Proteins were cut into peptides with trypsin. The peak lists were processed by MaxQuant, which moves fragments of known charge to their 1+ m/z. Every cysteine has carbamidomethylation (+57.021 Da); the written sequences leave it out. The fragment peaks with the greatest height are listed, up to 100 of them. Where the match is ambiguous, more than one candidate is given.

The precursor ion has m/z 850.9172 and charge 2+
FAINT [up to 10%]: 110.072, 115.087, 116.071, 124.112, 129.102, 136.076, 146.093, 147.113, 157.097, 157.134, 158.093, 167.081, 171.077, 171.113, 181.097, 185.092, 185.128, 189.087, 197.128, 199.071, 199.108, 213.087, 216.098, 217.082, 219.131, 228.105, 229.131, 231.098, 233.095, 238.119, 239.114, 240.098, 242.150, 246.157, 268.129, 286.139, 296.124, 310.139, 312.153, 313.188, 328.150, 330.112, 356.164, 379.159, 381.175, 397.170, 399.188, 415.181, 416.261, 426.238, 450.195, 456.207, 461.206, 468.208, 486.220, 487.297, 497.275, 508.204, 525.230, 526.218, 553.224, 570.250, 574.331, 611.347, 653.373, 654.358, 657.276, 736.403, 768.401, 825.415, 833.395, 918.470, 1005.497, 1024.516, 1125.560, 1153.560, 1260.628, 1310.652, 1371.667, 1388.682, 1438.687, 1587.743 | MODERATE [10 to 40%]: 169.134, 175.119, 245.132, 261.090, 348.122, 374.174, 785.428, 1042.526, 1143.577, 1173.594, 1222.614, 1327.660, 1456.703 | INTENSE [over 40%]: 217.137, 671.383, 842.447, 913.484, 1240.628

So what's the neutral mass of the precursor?
Using (m/z − 1.00728) × 2, the mass is 1699.820 Da.

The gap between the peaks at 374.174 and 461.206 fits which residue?
They sit 87.032 apart, and that matches serine (S) (residue mass 87.032).

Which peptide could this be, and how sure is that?
1. IMESPTEAGNPSAGLAR, probability 99%

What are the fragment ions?
- internal SP-28, 157.10
- internal LA-28, 157.13
- y1-17, 158.09
- internal SP-18, 167.08
- internal GL, 171.11
- y1, 175.12
- internal PT-18, 181.10
- internal SP, 185.09
- internal LA, 185.13
- internal ES-28, 189.09
- internal ES-18, 199.07
- internal PT, 199.11
- internal TE-18, 213.09
- internal SAG, 216.10
- internal ES, 217.08
- a2, 217.14
- y2-17, 229.13
- internal TE, 231.10
- internal ME-28, 233.10
- internal AGL, 242.15
- b2, 245.13
- y2, 246.16
- internal ME, 261.09
- internal SPT-18, 268.13
- internal SPT, 286.14
- internal PTE-18, 310.14
- internal AGLA, 313.19
- internal PTE, 328.15
- internal MES-18, 330.11
- internal MES, 348.12
- b3-18, 356.16
- b3, 374.17
- internal PTEA, 399.19
- internal ESPT, 415.18
- y4, 416.26
- internal PSAGL, 426.24
- internal PTEAG, 456.21
- b4, 461.21
- y5, 487.30
- internal PSAGLA, 497.28
- internal PTEAGN, 570.25
- y6, 574.33
- y7-18, 653.37
- y7-17, 654.36
- y7, 671.38
- y8-17, 768.40
- y8, 785.43
- y9-17, 825.42
- y9, 842.45
- y10, 913.48
- y11-18, 1024.52
- y11, 1042.53
- y12-18, 1125.56
- y12, 1143.58
- y13-18, 1222.61
- y13, 1240.63
- y14, 1327.66
- y15-18, 1438.69
- y15, 1456.70
- y16, 1587.74